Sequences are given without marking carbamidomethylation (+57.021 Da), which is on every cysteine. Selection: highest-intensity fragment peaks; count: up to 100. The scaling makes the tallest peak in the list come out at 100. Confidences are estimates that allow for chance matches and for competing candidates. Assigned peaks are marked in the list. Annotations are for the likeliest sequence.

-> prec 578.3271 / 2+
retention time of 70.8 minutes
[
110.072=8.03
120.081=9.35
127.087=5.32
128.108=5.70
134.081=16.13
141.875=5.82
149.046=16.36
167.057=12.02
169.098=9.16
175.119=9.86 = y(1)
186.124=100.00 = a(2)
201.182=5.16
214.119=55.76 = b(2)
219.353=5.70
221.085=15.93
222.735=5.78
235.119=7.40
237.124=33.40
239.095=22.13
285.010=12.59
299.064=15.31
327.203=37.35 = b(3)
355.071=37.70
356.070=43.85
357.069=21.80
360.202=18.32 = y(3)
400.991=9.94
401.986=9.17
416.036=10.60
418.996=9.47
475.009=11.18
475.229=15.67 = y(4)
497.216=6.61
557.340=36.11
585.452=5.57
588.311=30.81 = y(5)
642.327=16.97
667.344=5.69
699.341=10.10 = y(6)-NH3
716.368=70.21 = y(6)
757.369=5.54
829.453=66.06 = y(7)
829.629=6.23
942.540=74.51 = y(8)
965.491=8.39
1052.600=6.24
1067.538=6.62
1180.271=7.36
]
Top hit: NVLLQIDNAR 50% / NVILQIDNAR 50%
Mass alone cannot separate the I and L versions.
Measured neutral mass: 1154.640 Da

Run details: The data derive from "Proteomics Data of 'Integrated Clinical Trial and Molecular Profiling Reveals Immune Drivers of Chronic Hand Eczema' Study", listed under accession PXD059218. Sampled organism(s): Homo sapiens. Recorded for this sample: material: skin. Digestion protease: trypsin. How were the spectra acquired? On Orbitrap Exploris 480, using HCD.